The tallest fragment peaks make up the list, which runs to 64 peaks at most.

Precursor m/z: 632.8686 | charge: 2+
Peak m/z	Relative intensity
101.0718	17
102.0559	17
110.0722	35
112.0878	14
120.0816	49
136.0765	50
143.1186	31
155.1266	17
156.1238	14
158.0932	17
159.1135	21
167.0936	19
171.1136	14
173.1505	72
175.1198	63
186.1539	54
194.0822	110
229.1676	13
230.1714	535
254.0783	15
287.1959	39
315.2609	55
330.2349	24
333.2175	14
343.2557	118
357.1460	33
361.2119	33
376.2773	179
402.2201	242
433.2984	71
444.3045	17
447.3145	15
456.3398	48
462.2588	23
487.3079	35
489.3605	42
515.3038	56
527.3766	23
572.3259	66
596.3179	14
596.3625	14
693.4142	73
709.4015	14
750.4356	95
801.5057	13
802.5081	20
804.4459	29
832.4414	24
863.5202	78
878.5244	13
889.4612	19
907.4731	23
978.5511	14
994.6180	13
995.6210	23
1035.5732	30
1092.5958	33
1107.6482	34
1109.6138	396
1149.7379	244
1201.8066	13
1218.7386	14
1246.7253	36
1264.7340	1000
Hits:
1) (+229.16)-GDLGPYGK(+229.16)	firm, 99%
Modified residues: a TMT 6/10/11-plex tag on the N-terminus and a TMT 6/10/11-plex tag on K8 | Chemical formula: C52[13C]8H95N11[15N]2O16 | Theoretical neutral mass: 1263.7229 Da | Share of listed intensity explained: 57% | Cleavages seen: 7 of 7 | Source protein: methylmalonate-semialdehyde dehydrogenase (CoA acylating) (mmsA3, Q0K1Z2) | Taxon: Cupriavidus necator | Precursor neutral mass: 1263.723 Da | Termini: one end was not made by the enzyme
Identified fragments: Y immonium at 136.0765; whole tag at 230.1714; b1 at 287.1959; y1 at 376.2773; b2 at 402.2201; y2 at 433.2984; a3 at 487.3079; b3 at 515.3038; b4 at 572.3259; y3 at 596.3625; y4 at 693.4142; y5 at 750.4356; a6 at 804.4459; b6 at 832.4414; y6 at 863.5202; b7 at 889.4612; y7 at 978.5511; p at 1264.7340

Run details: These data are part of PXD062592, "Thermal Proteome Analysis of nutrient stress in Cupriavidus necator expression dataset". Organism: Cupriavidus necator H16. Sample conditions: strain: H16; material: cells. The digesting enzyme was trypsin. The instrument used was Q Exactive. Fragment m/z values are singly charged equivalents where a charge could be assigned, and as recorded otherwise.